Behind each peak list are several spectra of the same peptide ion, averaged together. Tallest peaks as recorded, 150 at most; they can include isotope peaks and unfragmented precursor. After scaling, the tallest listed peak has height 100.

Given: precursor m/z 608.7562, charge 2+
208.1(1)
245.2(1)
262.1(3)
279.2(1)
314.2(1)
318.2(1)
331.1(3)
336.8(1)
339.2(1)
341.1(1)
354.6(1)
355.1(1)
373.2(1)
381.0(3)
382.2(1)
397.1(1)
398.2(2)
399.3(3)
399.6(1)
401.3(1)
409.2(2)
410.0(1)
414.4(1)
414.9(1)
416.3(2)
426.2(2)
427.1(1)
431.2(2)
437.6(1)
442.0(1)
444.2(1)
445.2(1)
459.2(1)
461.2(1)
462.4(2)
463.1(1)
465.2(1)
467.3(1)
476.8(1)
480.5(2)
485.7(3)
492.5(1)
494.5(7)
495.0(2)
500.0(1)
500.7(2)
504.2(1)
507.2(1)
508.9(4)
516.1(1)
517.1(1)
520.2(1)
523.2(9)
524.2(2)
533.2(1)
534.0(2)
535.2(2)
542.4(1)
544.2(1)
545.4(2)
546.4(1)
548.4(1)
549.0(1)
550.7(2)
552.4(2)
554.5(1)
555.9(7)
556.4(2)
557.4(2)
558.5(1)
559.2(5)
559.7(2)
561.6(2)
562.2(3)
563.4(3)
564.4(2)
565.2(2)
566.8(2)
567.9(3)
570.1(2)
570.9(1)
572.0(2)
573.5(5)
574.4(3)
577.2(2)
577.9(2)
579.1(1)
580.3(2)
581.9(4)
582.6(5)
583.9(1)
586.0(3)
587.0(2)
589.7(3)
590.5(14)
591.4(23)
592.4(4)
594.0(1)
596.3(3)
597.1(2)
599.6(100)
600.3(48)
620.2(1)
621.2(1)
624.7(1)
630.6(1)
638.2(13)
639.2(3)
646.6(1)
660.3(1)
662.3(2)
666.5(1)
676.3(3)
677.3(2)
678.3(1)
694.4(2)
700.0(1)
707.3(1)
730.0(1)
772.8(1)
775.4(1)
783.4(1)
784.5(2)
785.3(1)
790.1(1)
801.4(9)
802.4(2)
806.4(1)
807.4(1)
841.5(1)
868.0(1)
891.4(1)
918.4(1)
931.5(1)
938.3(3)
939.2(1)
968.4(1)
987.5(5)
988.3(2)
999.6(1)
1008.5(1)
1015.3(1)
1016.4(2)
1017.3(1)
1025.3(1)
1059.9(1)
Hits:
* QTWYDNM[Oxidation]SR [99%]
Matched intensity: 36%
Backbone bonds with an ion: 4 of 8
Source protein: DNA topoisomerase 2 (top2, P08096)
Protein positions: 237-245
Residues whose order the peaks leave open: Q1-T2, N6-R9
Peak identities: 523.2 y(4), 638.2 y(5), 801.4 y(6), 987.5 y(7), 416.3 b(3), 399.3 b(3)-NH3, 562.2 b(4)-NH3, 676.3 b(5)-H2O, 938.3 b(7)-NH3, 599.6 prec-H2O 2+, 524.2 y(4) 13C, 639.2 y(5) 13C, 802.4 y(6) 13C, 939.2 b(7)-NH3 13C

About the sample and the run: Sample organism: Schizosaccharomyces pombe. The technique used to fragment the peptides was CID. Expect fragment mass errors of up to 0.5 m/z.